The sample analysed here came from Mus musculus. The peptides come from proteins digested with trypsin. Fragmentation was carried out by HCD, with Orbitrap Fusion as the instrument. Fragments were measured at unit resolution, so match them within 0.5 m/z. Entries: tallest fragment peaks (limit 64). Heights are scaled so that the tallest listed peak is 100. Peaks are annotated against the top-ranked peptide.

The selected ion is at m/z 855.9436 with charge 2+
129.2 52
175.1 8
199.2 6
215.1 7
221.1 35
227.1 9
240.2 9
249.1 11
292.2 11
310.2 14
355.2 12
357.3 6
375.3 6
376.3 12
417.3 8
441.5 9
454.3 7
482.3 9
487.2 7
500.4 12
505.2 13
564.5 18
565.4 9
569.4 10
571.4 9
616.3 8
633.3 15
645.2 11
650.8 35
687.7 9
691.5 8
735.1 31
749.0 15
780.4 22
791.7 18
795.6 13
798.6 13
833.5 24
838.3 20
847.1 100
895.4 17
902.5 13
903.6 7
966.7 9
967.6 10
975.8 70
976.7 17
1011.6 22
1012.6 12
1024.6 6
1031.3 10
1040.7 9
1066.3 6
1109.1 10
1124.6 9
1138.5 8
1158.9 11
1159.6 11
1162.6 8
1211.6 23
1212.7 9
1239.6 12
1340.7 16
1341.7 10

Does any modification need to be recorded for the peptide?
No, there is none to report.

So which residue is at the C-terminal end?
It is lysine (K).

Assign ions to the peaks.
| m/z | ion |
|---|---|
| 847.1 | prec-H2O++ |
| 129.2 | y1-H2O |
| 735.1 | y12++ |
| 1211.6 | y10 |
| 1011.6 | y8 |
| 791.7 | y13++ |
| 1340.7 | y11 |
| 310.2 | y2 |
| 795.6 | y6 |
| 500.4 | b4 |
| 1012.6 | y8 13C |
| 292.2 | y2-H2O |
| 569.4 | b5-H2O |
| 1341.7 | y11 13C |
| 1124.6 | y9 |
| 482.3 | b4-H2O |
| 1212.7 | y10 13C |
| 215.1 | a2 |

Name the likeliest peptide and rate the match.
ELKESLSEVEEKYK [almost certain]